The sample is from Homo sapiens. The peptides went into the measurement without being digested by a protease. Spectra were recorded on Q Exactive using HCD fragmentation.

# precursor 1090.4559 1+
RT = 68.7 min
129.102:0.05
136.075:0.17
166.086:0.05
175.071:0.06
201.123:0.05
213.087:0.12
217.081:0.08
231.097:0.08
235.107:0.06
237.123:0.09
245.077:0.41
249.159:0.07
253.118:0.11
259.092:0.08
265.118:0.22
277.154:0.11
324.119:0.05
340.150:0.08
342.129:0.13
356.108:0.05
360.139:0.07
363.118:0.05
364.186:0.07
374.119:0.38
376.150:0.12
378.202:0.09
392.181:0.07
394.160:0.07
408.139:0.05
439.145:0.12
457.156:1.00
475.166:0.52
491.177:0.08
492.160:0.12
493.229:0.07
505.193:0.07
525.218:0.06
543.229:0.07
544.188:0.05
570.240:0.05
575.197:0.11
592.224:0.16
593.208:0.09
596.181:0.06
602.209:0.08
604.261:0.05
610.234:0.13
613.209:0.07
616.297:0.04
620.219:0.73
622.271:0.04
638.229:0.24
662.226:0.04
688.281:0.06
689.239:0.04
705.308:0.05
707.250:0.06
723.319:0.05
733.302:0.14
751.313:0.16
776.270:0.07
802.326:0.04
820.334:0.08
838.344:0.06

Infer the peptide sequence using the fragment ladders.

With m/z 1090.4559 and charge 1+, the precursor has a neutral mass of 1089.449 Da.

y series, C-terminal end first, starting from the mass of water plus a proton (19.018):
y1 166.086: +147.068 = F
y2 253.118: +87.032 = S
y3 340.150: +87.032 = S
y5 616.297: +276.147 = maybe L/I + Y; order not shown
Difference between MH+ and the last y ion: 474.16 = an unassigned stretch

b series, N-terminal end first, starting from the mass of a proton (1.007):
b2 245.077: +244.070 = maybe D + E, or M(+15.99) + P; order not shown
b3 374.119: +129.042 = E
b4 475.166: +101.047 = T
b5 638.229: +163.063 = Y
b6 751.313: +113.084 = L/I
b7 838.344: +87.031 = S
From the last b ion to the whole peptide (MH+, less water): 234.10 = maybe A + Y, or F + S, or H + P; order not shown

Combined: <244.070>ETYLSSF. These steps give only the mass of each gap. Read L as L or I.

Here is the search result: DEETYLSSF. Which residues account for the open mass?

The gap of 244.070 is DE, calculated 244.070.
The whole peptide comes to 1089.450 Da, against 1089.449 measured.

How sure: 0.99
Ions assigned: [(136.075, "immonium Y"), (166.086, "y(1)"), (175.071, "internal-SS"), (201.123, "internal-LS"), (213.087, "internal-ET-H2O"), (217.081, "a(2)"), (231.097, "internal-ET"), (235.107, "y(2)-H2O"), (237.123, "internal-TY-CO"), (245.077, "b(2)"), (249.159, "internal-YL-CO"), (253.118, "y(2)"), (259.092, "internal-EE"), (265.118, "internal-TY"), (277.154, "internal-YL"), (340.150, "y(3)"), (342.129, "internal-EET-H2O"), (360.139, "internal-EET"), (364.186, "internal-YLS"), (374.119, "b(3)"), (376.150, "internal-ETY-H2O"), (378.202, "internal-TYL"), (394.160, "internal-ETY"), (457.156, "b(4)-H2O"), (475.166, "b(4)"), (610.234, "a(5)"), (616.297, "y(5)"), (620.219, "b(5)-H2O"), (638.229, "b(5)"), (723.319, "a(6)"), (733.302, "b(6)-H2O"), (751.313, "b(6)"), (820.334, "b(7)-H2O"), (838.344, "b(7)")]